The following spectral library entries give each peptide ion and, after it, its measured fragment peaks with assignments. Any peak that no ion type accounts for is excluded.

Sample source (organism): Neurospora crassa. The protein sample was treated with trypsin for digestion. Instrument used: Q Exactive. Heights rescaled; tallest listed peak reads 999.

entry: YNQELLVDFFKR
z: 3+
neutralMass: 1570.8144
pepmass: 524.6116
data:
  101.072: 104  # immonium Q
  102.056: 53  # immonium E
  120.081: 642  # immonium F
  136.076: 999  # immonium Y
  158.093: 42  # y_1-NH3+
  175.120: 326  # y_1+
  261.087: 60  # b_2-NH3+
  278.114: 72  # b_2+
  286.186: 26  # y_2-NH3+
  303.214: 48  # y_2+
  328.188: 23  # internal LVD
  372.152: 25  # internal NQE
  406.227: 48  # y_6++
  450.284: 85  # y_3+
  597.352: 281  # y_4+
  639.352: 25  # y_10-NH3++
  695.354: 23  # y_5-NH3+
  712.378: 311  # y_5+
  811.448: 288  # y_6+
  924.529: 138  # y_7+
  1037.607: 59  # y_8+
  1166.656: 24  # y_9+
Posterior probability: 99%

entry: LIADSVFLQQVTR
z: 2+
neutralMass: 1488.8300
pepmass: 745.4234
data:
  101.071: 48  # immonium Q
  112.087: 50  # immonium R-NH3
  120.081: 282  # immonium F
  158.093: 58  # y_1-NH3+
  175.120: 446  # y_1+
  199.181: 999  # a_2+
  227.176: 374  # b_2+
  256.092: 69  # internal ADS-H2O
  274.102: 62  # internal ADS
  276.167: 109  # y_2+
  298.213: 50  # b_3+
  300.155: 57  # internal IAD
  370.207: 40  # internal LQQ
  375.236: 50  # y_3+
  503.297: 94  # y_4+
  631.355: 196  # y_5+
  874.472: 37  # y_7-NH3+
  891.509: 548  # y_7+
  973.550: 71  # y_8-NH3+
  990.589: 105  # y_8+
  1077.607: 192  # y_9+
  1192.639: 134  # y_10+
  1263.673: 360  # y_11+
Posterior probability: 99%

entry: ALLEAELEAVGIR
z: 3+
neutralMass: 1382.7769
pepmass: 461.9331
data:
  102.056: 394  # immonium E
  112.087: 25  # immonium R-NH3
  143.118: 277  # internal AV-CO
  157.134: 587  # a_2+
  158.093: 156  # y_1-NH3+
  171.113: 98  # internal AV
  173.092: 88  # internal EA-CO
  175.120: 575  # y_1+
  183.076: 35  # internal EA-H2O
  185.129: 238  # b_2+
  199.181: 29  # internal LL-CO
  201.088: 206  # internal EA
  215.140: 234  # internal LE-CO
  222.650: 35  # y_4++
  227.176: 32  # internal LL
  228.135: 90  # internal AVG
  243.135: 315  # internal LE
  271.178: 25  # y_2-NH3+
  288.202: 76  # y_2+
  298.213: 87  # b_3+
  314.171: 286  # y_6-NH3++
  328.199: 137  # y_3-NH3+
  345.225: 999  # y_3+
  356.217: 32  # internal LLE
  409.249: 25  # b_4-H2O+
  427.259: 139  # b_4+
  443.213: 99  # internal LEAE
  444.294: 464  # y_4+
  498.295: 72  # b_5+
  515.332: 746  # y_5+
  626.361: 104  # y_6-H2O+
  627.343: 144  # b_6+
  644.374: 301  # y_6+
  740.443: 28  # y_7-NH3+
  757.458: 131  # y_7+
  886.506: 52  # y_8+
  957.530: 105  # y_9+
Posterior probability: 99%